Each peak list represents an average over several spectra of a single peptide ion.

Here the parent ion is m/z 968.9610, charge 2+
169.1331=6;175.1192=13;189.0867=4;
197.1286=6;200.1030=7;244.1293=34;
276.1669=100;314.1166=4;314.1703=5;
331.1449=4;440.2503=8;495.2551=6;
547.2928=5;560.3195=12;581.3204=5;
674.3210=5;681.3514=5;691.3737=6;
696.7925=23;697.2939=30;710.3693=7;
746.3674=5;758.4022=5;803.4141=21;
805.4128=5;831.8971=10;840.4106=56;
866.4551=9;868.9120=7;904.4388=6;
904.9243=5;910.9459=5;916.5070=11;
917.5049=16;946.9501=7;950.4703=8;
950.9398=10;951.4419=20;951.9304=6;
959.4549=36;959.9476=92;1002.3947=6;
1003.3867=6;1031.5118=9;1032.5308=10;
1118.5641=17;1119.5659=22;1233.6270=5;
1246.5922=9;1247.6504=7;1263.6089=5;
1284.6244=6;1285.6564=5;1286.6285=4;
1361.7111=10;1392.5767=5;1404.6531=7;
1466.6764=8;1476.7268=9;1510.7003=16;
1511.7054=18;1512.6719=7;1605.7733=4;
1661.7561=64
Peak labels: int(PV-CO) (169.1331), y1 (175.1192), int(PV) (197.1286), y2 (276.1669), y4 (547.2928), b7 (674.3210), y15-NH3++ (831.8971), y15++ (840.4106), y16++ (904.9243), precursor-H2O++ (959.9476), y11-NH3 (1246.5922), y11 (1263.6089), y13-NH3 (1466.6764), b16 (1661.7561)
Best candidate: AGEPVGYGGTWVSERDTR
ID confidence: probable
Other possibilities: none close
Modified residues: none
Molecular formula: C83H125N25O29
Theoretical neutral mass: 1935.9075 Da
Intensity explained: 43%
Taxon: Escherichia coli

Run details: Species of origin: Escherichia coli. Fragmented using HCD.